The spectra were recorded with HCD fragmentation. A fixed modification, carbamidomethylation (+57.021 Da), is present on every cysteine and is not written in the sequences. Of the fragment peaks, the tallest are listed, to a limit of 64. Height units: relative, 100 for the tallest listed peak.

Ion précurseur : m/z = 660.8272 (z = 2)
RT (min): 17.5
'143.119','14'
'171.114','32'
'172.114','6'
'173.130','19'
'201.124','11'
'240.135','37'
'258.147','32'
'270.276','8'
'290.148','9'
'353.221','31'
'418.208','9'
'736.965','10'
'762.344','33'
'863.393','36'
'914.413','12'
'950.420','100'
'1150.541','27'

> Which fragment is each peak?
  143.119 a2+
  171.114 b2+
  173.130 int. SL-CO
  201.124 int. SL
  240.135 b3-H2O+
  258.147 b3+
  290.148 y2+
  353.221 b4-H2O+
  418.208 y3+
  762.344 y6+
  863.393 y7+
  950.420 y8+
  1150.541 y10+

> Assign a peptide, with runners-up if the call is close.
VASLSTNTEQDR, high

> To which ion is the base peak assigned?
m/z 950.420, ion y8+, the last 8 residues (STNTEQDR), charge 1+.

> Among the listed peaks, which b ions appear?
b2 and b3.